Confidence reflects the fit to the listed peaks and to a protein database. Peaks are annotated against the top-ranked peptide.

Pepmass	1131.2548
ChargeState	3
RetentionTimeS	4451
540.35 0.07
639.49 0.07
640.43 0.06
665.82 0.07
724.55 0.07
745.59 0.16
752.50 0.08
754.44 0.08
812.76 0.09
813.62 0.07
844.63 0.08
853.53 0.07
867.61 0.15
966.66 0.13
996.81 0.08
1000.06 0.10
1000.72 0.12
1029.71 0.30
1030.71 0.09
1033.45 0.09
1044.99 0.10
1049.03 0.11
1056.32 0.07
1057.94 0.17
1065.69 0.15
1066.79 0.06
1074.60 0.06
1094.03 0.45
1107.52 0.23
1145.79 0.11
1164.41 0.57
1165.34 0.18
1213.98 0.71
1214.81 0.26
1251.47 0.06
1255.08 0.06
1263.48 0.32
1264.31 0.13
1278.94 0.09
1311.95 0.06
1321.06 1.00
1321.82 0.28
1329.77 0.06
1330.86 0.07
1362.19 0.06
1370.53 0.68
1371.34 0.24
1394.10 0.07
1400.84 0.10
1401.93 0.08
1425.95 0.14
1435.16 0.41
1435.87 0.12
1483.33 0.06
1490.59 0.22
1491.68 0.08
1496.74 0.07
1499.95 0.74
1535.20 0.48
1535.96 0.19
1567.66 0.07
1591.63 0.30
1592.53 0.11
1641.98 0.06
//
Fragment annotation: y6 (745.59) | y7 (844.63) | y9 (1029.71) | y12 (1329.77) | y13 (1400.84) | y15 (1641.98) | y19(2+) (1057.94) | y20(2+) (1107.52) | y21(2+) (1164.41) | y22(2+) (1213.98) | y23(2+) (1263.48) | y24(2+) (1321.06) | y25(2+) (1370.53) | y26(2+) (1435.16) | y28(2+) (1535.20) | y29(2+) (1591.63) | y30(3+) (1094.03) | b7 (752.50) | b8 (867.61) | b9 (966.66) | b10 (1065.69) | b12 (1278.94) | b18(2+) (996.81) | y15-H2O(2+) (812.76) | y26-H2O(2+) (1425.95) | y27-H2O(2+) (1490.59) | a7 (724.55) | y18(2+) or y27(3+) (1000.06) | y9+i (1030.71) | b10+i (1066.79) | y13+i (1401.93)
Proposed sequence: LPLAEEVDVVNVDELDQLAGQDGKVEINELK, firm
Calculated mass: 3390.7406 Da
Precursor error: +0.6 ppm
Matched intensity: 65%
Bonds covered: 17 of 30
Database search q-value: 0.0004
Order taken from the database: A4-E5, D13-D16, Q17-L18, G20-D22, G23-K24, E26-K31

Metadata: Sample details: run type: fraction series; organism: Methanosaeta and Candidatus Velamenicoccus archaeovorus (enrichment culture); material: cells; medium: methanogenic medium with limonene as carbon source; fraction: gel slice 10. Enzymatic digestion was performed using trypsin. These are CID spectra acquired on LTQ Orbitrap Velos. Fragments were measured at unit resolution, so match them within 0.5 m/z.